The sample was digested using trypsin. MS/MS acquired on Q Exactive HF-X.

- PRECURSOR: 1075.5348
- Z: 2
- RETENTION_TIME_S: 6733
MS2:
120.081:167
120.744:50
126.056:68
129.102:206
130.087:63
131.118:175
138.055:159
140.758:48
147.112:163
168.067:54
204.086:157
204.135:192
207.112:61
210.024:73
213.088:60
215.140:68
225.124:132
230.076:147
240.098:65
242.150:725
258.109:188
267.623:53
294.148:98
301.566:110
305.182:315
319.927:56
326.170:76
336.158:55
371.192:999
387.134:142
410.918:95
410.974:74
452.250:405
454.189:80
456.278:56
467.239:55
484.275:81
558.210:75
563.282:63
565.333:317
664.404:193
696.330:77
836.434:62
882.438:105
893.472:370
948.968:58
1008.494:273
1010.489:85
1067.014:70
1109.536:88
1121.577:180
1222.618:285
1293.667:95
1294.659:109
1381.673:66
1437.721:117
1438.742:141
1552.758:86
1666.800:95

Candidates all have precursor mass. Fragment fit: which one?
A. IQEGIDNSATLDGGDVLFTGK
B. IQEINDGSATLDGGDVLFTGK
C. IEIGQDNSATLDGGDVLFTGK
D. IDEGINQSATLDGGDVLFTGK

IQEINDGSATLDGGDVLFTGK, labeled B. Count the b and y ions that match: 13 for A, 17 for B, 11 for C and 11 for D.

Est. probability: 0.99
Assignments: {"Imm-F": 120.081, "y1-H2O": 129.102, "y1-NH3": 130.087, "y1": 147.112, "y2": 204.135, "int(TL)": 215.140, "b2-NH3": 225.124, "int(ND)": 230.076, "int(QE-H2O)": 240.098, "b2": 242.150, "int(QE)": 258.109, "y3": 305.182, "b3": 371.192, "y4": 452.250, "a4": 456.278, "b4": 484.275, "y5": 565.333, "y6": 664.404, "y9": 893.472, "y10": 1008.494, "y20-NH3^2": 1010.489, "parent-NH3^2": 1067.014, "y11": 1121.577, "y12": 1222.618, "y13": 1293.667, "y13 13C": 1294.659, "y15": 1437.721, "y16": 1552.758, "y17": 1666.800}